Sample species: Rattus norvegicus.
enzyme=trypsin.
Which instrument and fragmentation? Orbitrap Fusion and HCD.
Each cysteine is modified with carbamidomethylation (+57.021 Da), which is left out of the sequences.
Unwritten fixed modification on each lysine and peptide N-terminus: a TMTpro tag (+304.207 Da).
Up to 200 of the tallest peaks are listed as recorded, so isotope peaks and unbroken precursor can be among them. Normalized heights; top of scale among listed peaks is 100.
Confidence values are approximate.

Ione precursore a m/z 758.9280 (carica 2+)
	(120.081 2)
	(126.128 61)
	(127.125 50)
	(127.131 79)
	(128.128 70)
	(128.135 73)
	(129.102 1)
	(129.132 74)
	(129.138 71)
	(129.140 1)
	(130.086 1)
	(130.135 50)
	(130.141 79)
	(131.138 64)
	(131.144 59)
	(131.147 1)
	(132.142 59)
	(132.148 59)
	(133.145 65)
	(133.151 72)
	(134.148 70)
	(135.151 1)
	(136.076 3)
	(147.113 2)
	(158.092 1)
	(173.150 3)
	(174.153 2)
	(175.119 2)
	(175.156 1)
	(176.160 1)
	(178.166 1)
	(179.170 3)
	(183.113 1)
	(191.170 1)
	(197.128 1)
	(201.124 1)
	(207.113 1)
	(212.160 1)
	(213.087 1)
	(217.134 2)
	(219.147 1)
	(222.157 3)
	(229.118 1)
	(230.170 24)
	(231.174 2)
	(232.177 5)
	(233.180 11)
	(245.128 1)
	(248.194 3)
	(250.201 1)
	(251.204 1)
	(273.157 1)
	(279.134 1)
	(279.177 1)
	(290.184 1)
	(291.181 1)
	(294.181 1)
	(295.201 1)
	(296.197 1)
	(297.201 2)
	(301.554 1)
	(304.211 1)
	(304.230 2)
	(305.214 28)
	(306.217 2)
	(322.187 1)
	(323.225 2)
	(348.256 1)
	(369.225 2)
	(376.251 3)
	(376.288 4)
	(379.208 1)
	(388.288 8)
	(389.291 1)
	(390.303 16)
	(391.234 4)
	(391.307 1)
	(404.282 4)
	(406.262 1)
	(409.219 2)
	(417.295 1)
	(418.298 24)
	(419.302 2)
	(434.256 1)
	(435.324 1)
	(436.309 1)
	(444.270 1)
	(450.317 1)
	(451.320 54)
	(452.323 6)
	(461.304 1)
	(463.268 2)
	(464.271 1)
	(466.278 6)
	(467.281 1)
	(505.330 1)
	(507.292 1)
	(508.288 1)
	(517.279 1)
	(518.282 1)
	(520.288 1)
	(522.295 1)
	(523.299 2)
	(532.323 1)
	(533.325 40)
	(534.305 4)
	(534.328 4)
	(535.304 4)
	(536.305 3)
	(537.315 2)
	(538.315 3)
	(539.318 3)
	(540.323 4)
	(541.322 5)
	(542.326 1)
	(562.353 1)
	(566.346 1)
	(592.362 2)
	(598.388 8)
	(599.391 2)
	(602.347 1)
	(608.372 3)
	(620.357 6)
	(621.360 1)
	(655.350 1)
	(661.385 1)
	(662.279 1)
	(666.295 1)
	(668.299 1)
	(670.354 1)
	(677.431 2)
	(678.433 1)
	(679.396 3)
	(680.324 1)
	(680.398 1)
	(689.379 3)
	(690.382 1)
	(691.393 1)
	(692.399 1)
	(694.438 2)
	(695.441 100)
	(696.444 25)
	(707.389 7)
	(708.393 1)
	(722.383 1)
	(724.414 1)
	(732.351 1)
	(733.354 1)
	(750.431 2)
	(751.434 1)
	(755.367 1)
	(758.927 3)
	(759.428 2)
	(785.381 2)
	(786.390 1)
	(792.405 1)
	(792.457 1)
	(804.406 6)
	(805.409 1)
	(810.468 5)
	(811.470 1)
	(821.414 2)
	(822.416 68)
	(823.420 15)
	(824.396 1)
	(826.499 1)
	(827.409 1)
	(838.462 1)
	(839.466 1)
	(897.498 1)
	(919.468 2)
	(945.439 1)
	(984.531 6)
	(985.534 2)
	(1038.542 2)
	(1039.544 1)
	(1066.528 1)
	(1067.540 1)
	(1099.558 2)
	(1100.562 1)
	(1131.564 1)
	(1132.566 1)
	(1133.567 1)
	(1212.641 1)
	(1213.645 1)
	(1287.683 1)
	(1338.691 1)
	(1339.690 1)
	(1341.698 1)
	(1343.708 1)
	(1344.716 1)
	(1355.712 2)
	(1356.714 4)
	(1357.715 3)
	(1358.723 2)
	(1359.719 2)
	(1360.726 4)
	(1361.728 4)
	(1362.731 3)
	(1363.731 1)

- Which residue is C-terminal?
  Lysine, written K.

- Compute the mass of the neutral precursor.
  Mass (neutral) 1515.841 Da, computed as (m/z − 1.00728) × 2.

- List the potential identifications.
  LDSSDPFK
Estimated probability: 0.99
Next best: none close

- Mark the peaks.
  695.44 y3 | 127.13 reporter | 130.14 reporter | 129.13 reporter | 128.14 reporter | 133.15 reporter | 129.14 reporter | 134.15 reporter | 128.13 reporter | 822.42 b5 | 133.15 reporter | 131.14 reporter | 126.13 reporter | 131.14 reporter | 132.15 reporter | 132.14 reporter | 451.32 y1 | 127.13 reporter | 130.14 reporter | 533.33 b2 | 305.21 intact tag | 696.44 y3 M+1 | 418.30 b1 | 390.30 a1 | 823.42 b5 M+1 | 598.39 y2 | 707.39 b4 | 452.32 y1 M+1 | 620.36 b3 | 984.53 y6 | 804.41 b5-H2O | 810.47 y4 | 534.33 b2 M+1 | 758.93 p^2 | 689.38 b4-H2O | 679.40 a4 | 759.43 p^2 M+1 | 677.43 y3-H2O | 120.08 immonium F | 1099.56 y7 | 985.53 y6 M+1 | 419.30 b1 M+1 | 306.22 intact tag M+1 | 1038.54 a7 | 217.13 int PF-CO | 599.39 y2 M+1 | 919.47 b6 | 592.36 a3 | 1066.53 b7 | 621.36 b3 M+1 | 897.50 y5 | 391.31 a1 M+1 | 245.13 int PF | 708.39 b4 M+1 | 131.15 reporter | 1067.54 b7 M+1 | 129.14 reporter | 505.33 a2 | 811.47 y4 M+1 | 805.41 b5-H2O M+1 | 792.46 y4-H2O | 602.35 b3-H2O | 678.43 y3-H2O M+1 | 213.09 int DP | 135.15 reporter | 1100.56 y7 M+1 | 680.40 a4 M+1 | 1039.54 a7 M+1 | 690.38 b4-H2O M+1

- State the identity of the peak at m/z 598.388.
  m/z 598.388 is y2: the last 2 residues (FK), charge 1+.